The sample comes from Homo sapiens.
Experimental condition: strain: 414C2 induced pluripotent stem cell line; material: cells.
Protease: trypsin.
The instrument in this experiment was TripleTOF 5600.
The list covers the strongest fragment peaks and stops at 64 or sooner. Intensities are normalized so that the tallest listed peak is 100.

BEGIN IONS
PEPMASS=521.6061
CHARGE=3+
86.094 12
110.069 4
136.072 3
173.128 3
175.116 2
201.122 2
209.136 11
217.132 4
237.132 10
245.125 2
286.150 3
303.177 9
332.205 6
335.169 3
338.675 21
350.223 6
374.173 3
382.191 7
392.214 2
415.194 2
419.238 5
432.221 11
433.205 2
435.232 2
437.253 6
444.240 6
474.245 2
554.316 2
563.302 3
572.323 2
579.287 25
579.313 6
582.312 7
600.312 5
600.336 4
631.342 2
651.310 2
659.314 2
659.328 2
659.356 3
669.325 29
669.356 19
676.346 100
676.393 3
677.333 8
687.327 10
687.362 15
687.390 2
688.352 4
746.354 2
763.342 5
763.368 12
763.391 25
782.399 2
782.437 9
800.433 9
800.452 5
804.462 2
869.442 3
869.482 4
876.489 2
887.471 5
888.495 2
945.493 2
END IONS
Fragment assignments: y1 +R at 175.116; y2 +Q at 303.177; y3 +E at 432.221; y4 +F at 579.287; y5 +P at 676.346; y5++ at 338.675; y6 +S at 763.368; y6++ at 382.191; b2 +HV at 237.132; b3 +I at 350.223; b4 +S at 437.253; b5 +Y at 600.312; b7 +SL at 800.433; b8 +S at 887.471; b8++ at 444.240; y2-NH3 at 286.150; y3-NH3 at 415.194; y5-NH3 at 659.314; y6-NH3 at 746.354; y8-H2O at 945.493; b3-H2O at 332.205; b4-H2O at 419.238; b5-H2O at 582.312; b6-H2O at 669.325; b6-H2O++ at 335.169; b8-H2O at 869.442; b8-H2O++ at 435.232; a2 at 209.136; a5 at 572.323; internal-IS-CO at 173.128; internal-IS at 201.122; internal-PFE at 374.173; imm(L/I) at 86.094; imm(H) at 110.069
Shortlist: {"HVISYSLSPFEQR": 0.99}
Mods: none | Calculated mass: 1561.7889 Da | Precursor mass error: +4.8 ppm | Backbone bonds with an ion: 10 of 12 | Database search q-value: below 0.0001 | From protein: Cytochrome b-c1 complex subunit 8 (UQCRQ, O14949) | Protein positions: 13-25 | Precursor neutral mass: 1561.796 Da | Order taken from the database: H1-V2, S6-L7